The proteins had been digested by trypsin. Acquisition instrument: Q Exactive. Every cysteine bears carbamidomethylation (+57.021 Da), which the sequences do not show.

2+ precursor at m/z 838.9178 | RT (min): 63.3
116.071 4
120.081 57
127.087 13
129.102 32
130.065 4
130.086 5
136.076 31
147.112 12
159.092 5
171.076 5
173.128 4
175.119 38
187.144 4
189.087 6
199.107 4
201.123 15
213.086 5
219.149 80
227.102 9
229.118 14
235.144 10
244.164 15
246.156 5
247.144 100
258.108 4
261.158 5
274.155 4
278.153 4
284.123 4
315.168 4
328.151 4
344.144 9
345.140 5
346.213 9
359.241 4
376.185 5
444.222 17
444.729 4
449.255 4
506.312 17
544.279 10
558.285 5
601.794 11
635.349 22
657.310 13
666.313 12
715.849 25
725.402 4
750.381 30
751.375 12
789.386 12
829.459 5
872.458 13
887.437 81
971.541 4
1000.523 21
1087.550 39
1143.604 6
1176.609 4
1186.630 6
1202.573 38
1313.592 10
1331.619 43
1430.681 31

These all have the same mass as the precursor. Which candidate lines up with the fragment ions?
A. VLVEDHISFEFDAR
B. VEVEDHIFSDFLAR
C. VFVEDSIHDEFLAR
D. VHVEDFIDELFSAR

C
Counting the matched b and y ions gives 3 for A, 6 for B, 20 for C and 3 for D.

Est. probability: 99%
Peak assignments: b2 (247.144), y7 (887.437), a2 (219.149), Imm-F (120.081), y11 (1331.619), y9 (1087.550), y1 (175.119), y10 (1202.573), y12 (1430.681), y6 (750.381), y12 2+ (715.849), y5 (635.349), y8 (1000.523), y7 2+ (444.222), y4 (506.312), int SI (201.123), int VE (229.118), y11-H2O 2+ (657.310), y11 2+ (666.313), y13 2+ (789.386), y10 2+ (601.794), y9 2+ (544.279), y11-H2O (1313.592), b3 (346.213), int VED (344.144), y2 (246.156), int FL (261.158), int FVE (376.185), y3 (359.241), int SI-CO (173.128)